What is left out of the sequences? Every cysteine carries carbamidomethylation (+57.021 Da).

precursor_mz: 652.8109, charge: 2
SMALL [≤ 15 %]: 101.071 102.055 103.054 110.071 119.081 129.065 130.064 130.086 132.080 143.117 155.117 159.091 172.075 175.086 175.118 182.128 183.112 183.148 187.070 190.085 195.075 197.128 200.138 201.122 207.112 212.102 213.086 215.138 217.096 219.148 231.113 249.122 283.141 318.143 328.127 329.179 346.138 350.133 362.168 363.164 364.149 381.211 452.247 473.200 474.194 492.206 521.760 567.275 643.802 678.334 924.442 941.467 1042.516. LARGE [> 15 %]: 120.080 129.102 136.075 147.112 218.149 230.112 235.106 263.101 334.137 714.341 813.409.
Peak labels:
m/z 101.07: Imm-Q
m/z 120.08: Imm-F
m/z 129.10: y1-H2O
m/z 130.09: y1-NH3
m/z 136.08: Imm-Y
m/z 147.11: y1
m/z 187.07: internal DA
m/z 200.14: y2-H2O
m/z 201.12: y2-NH3
m/z 212.10: internal TQ-H2O
m/z 218.15: y2
m/z 230.11: internal TQ
m/z 231.11: internal FT-H2O
m/z 235.11: a2
m/z 249.12: internal FT
m/z 263.10: b2
m/z 329.18: internal TQV
m/z 334.14: internal FDA
m/z 346.14: b3-H2O
m/z 350.13: internal DAY
m/z 362.17: internal VFD
m/z 364.15: b3
m/z 381.21: y3
m/z 452.25: y4
m/z 474.19: b4-H2O
m/z 492.21: b4
m/z 521.76: y9++
m/z 567.28: y5
m/z 643.80: precursor-H2O++
m/z 714.34: y6
m/z 813.41: y7
m/z 924.44: y8-NH3
m/z 941.47: y8
m/z 1042.52: y9
Suggested sequence: DFTQVFDAYAK [99%]
Error: -0.9 ppm | Bonds covered: 9 of 10 | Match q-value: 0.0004 | Source protein: Bm13935 (bma-syf-1, A0A0K0IZK5) | Residues: 301-311 | Species: Brugia malayi | Measured neutral mass: 1303.607 Da | Order not shown by the fragments: D1-F2

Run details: The sample was sourced from Brugia malayi. Recorded for this sample: material: microfilariae; time: microfilariae; treatment: PNGase F deglycosylation in 18O water; extract: total tryptic peptides (no enrichment). enzyme=trypsin. For these measurements the instrument was Q Exactive and fragmentation was done by HCD.